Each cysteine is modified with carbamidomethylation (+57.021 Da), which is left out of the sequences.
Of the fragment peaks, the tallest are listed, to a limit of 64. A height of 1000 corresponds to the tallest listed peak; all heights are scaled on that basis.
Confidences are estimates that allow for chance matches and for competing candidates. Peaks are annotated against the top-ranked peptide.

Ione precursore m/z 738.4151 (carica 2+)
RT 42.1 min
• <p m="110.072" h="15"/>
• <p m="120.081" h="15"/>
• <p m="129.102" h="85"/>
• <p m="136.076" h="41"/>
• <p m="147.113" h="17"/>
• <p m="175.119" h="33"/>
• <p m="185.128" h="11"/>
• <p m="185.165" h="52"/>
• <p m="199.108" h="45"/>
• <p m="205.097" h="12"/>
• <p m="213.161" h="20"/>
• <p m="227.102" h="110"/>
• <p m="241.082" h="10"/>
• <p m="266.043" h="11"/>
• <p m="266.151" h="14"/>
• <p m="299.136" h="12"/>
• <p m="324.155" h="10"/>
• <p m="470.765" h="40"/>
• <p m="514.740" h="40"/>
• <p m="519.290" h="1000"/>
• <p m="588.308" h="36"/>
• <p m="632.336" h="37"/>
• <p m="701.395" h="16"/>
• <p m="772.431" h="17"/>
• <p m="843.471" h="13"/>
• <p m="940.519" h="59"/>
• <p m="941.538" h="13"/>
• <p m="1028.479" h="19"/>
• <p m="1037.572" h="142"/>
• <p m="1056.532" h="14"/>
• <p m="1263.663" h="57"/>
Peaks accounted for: {"175.119": "y1", "588.308": "y6", "701.395": "y7", "772.431": "y8", "843.471": "y9", "940.519": "y10", "470.765": "y10++", "1037.572": "y11", "519.290": "y11++", "1263.663": "y13", "632.336": "y13++", "213.161": "b2", "185.165": "a2", "185.128": "int AI", "199.108": "int PE-CO", "227.102": "int PE", "266.151": "int PPA", "324.155": "int PEP"}
Candidate: LVPEPPAAITSPAGR
Reliability: almost certain, 99%
Not ruled out: none
Molecular formula: C66H110N18O20; Calculated monoisotopic mass: 1474.8144 Da; Share of listed intensity explained: 85%; Backbone bonds with an ion: 8 of 14; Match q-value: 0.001; Protein's organism: Frankia alni; Neutral mass: 1474.816 Da

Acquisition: The biological material was derived from Frankia alni. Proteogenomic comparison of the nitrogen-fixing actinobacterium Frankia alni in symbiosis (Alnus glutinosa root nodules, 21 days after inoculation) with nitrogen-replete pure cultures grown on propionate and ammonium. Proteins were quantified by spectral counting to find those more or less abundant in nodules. Recorded for this sample: strain: ACN14a. Enzyme used for proteolysis: trypsin. The data come from Q Exactive HF.